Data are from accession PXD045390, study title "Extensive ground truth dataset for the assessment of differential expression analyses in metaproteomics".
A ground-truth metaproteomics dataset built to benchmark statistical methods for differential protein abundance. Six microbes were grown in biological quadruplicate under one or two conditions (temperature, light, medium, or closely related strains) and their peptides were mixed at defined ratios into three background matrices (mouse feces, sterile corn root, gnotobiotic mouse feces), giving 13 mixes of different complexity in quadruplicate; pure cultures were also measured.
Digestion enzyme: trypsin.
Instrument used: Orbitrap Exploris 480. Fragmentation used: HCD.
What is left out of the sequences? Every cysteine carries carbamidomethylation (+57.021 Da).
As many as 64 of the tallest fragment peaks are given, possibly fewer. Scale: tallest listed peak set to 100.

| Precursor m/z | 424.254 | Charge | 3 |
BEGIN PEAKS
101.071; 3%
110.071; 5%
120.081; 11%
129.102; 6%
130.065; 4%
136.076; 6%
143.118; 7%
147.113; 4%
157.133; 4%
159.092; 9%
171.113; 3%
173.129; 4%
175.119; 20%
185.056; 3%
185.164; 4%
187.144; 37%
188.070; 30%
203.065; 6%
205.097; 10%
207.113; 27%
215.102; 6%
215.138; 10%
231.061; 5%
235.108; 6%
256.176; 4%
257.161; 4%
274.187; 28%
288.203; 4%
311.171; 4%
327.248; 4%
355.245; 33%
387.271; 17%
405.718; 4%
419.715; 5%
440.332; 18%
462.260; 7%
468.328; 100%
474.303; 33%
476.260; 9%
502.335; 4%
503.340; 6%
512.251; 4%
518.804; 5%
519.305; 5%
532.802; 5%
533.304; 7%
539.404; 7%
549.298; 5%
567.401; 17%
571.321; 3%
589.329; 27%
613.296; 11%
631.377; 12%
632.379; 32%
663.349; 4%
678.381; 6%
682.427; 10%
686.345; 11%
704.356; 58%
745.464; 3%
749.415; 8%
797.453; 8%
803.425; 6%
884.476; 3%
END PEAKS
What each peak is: 120.081: b2-NH3^2+, 175.119: y1, 185.056: int(DS-H2O), 203.065: int(DS), 215.102: int(VD), 231.061: int(DD), 256.176: b2, 257.161: y2-NH3, 274.187: y2, 327.248: a3, 355.245: b3, 387.271: y3, 440.332: a4, 468.328: b4, 474.303: y4, 539.404: a5, 567.401: b5, 571.321: y5-H2O, 589.329: y5, 682.427: b6, 686.345: y6-H2O, 704.356: y6, 797.453: b7, 803.425: y7, 884.476: b8
Leading candidate: RVVLVDDSIVR (firm)
Modifications: none
Monoisotopic mass: 1269.7405 Da
Explained intensity: 58%
Bond coverage: 9 of 10
Neutral mass: 1269.740 Da
Residues the ladder does not order: R1-V2